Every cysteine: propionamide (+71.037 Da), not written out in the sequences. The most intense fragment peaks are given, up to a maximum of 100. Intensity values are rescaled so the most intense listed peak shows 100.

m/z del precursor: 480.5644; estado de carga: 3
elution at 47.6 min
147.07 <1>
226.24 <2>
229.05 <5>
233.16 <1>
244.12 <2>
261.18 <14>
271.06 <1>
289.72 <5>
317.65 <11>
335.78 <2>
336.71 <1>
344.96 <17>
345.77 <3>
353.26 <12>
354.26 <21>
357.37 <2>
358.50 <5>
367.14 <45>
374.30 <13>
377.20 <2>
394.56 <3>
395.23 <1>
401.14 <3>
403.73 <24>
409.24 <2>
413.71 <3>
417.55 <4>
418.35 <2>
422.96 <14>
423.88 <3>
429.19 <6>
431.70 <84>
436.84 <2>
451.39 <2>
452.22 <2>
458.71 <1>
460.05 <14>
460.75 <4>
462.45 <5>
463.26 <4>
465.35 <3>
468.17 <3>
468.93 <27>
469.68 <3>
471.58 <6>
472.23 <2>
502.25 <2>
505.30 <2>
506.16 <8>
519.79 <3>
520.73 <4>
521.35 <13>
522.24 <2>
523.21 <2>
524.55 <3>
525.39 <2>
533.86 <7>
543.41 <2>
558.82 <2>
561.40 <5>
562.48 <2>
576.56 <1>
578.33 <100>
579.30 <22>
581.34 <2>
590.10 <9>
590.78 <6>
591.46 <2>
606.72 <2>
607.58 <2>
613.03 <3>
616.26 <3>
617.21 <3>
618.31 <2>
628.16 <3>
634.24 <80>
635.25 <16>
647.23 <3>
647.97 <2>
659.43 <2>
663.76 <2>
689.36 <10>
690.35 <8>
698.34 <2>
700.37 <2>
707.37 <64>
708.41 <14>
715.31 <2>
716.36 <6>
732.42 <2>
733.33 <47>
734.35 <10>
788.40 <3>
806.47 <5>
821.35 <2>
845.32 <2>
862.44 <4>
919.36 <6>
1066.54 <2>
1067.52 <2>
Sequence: FNDEQVEGFINK - confident
Modified residues: none | Formula: C64H94N16O22 | Backbone bonds with an ion: 7 of 11 | Precursor neutral mass: 1438.671 Da | Stretches of unproven order: F1-E4, N11-K12
Ions assigned:
y2: 261.18
y5^2+: 289.72
b5^2+: 317.65
y6^2+: 354.26
b6^2+: 367.14
y3: 374.30
y7^2+: 403.73
b7-18^2+: 422.96
b7^2+: 431.70
b8^2+: 460.05
b4: 506.16
y4: 521.35
y4 isotope: 522.24
b9^2+: 533.86
y5: 578.33
y5 isotope: 579.30
y10^2+ or b10^2+: 590.10
b5-18: 616.26
b5-17: 617.21
b5: 634.24
b5 isotope: 635.25
y6-18: 689.36
y6: 707.37
y6 isotope: 708.41
b6-18: 715.31
b6: 733.33
b6 isotope: 734.35
y7-18: 788.40
y7: 806.47
b7: 862.44
b8: 919.36
b9: 1066.54

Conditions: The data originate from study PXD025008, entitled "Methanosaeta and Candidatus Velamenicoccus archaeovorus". For digestion, trypsin was used. Run on LTQ Orbitrap Velos, fragmented with CID. Expect fragment mass errors of up to 0.5 m/z.